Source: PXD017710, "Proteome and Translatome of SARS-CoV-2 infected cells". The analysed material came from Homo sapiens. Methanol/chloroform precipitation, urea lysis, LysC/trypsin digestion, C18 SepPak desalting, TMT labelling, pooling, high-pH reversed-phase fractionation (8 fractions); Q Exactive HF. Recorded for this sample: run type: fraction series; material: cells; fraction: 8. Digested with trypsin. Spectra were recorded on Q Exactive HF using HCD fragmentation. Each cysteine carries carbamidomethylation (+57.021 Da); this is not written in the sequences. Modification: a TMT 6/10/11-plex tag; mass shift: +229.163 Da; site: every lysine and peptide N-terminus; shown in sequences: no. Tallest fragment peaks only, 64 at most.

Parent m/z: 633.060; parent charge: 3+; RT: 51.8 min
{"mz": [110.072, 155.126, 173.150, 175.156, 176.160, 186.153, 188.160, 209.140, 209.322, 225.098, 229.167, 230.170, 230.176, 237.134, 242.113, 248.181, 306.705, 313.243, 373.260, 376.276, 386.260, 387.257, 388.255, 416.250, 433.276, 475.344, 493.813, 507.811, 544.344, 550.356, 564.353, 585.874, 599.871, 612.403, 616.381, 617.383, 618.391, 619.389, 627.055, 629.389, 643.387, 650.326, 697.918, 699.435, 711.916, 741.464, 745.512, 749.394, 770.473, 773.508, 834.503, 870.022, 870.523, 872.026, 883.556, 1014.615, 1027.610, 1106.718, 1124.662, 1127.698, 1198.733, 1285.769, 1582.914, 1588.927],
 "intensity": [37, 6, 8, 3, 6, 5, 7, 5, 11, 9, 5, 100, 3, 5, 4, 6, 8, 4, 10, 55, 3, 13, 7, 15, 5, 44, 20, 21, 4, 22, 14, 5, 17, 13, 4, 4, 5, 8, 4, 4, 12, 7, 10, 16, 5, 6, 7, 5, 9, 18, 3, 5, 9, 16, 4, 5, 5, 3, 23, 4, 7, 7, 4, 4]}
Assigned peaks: 110.072 = immonium H, 209.140 = internal-HV-CO, 225.098 = internal-SH, 230.170 = cleaved tag, 237.134 = internal-HV, 242.113 = internal-PGS, 306.705 = y3 2+, 376.276 = y1, 387.257 = b2 2+, 388.255 = a1, 416.250 = b1, 433.276 = y6-H2O 2+, 475.344 = y2, 507.811 = b5 2+, 564.353 = b6 2+, 599.871 = b7 2+, 612.403 = y3, 627.055 = precursor-H2O 3+, 643.387 = b8 2+, 699.435 = y4, 711.916 = b9 2+, 741.464 = y10 2+, 745.512 = a2, 770.473 = y5, 773.508 = b2, 883.556 = y6, 1014.615 = b5, 1027.610 = y8, 1124.662 = y9, 1127.698 = b6, 1198.733 = b7, 1285.769 = b8
Top hit: WKPGSLASHVK [firm, 99%]
Modified residues: only the fixed ones | Chemical formula: C80[13C]12H148N19[15N]3O20 | Theoretical neutral mass: 1896.1554 Da | Share of listed intensity explained: 70% | Bonds covered: 9 of 10 | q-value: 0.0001 | Protein: Cyclin-dependent kinase 1 (CDK1, P06493)